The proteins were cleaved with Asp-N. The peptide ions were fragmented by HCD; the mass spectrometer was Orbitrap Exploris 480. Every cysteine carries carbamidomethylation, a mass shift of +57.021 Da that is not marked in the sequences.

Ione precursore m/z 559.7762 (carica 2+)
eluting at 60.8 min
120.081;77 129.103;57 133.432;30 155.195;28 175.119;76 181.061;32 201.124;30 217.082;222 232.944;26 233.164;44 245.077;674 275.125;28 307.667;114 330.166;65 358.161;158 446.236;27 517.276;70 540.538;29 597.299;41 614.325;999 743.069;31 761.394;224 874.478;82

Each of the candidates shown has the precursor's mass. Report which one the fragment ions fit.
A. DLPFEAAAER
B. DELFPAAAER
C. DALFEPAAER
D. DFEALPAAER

B, sequence DELFPAAAER. Matches (b and y ions) = 3 for A, 9 for B, 2 for C and 2 for D.

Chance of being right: 99%
Fragment assignments: 120.081 F immonium | 175.119 y1 | 217.082 a2 | 245.077 b2 | 307.667 y6^2 | 330.166 a3 | 358.161 b3 | 446.236 y4 | 517.276 y5 | 597.299 y6-17 | 614.325 y6 | 761.394 y7 | 874.478 y8